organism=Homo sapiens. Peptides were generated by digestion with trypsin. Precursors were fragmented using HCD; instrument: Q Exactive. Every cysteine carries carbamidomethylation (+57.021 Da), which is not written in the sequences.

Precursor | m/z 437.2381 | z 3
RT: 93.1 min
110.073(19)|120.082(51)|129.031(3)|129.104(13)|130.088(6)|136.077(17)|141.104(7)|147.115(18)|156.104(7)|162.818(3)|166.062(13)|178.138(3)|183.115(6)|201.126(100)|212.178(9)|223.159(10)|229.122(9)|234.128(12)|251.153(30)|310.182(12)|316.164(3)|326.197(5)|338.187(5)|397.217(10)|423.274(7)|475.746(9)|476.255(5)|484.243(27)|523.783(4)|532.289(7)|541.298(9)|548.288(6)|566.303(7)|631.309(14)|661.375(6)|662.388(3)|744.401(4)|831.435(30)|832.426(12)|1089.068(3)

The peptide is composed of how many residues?
The peptide has 11 residues.

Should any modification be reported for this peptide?
No modification to report.

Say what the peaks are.
147.115 y(1) +K, 310.182 y(2) +Y, 397.217 y(3) +S, 484.243 y(4) +S, 631.309 y(5) +F, 316.164 y(5)++, 744.401 y(6) +I, 831.435 y(7) +S, 541.298 y(9)++ +LH, 229.122 b(2) +DI, 566.303 b(5) +LHS, 129.104 y(1)-H2O, 130.088 y(1)-NH3, 475.746 y(8)-H2O++, 532.289 y(9)-H2O++, 548.288 b(5)-H2O, 661.375 b(6)-H2O, 201.126 a(2), 223.159 internal-LH-CO, 251.153 internal-LH, 338.187 internal-LHS, 110.073 imm(H), 120.082 imm(F), 136.077 imm(Y)

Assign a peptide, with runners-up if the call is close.
DILHSIFSSYK
Probability: 99%
Also possible: none found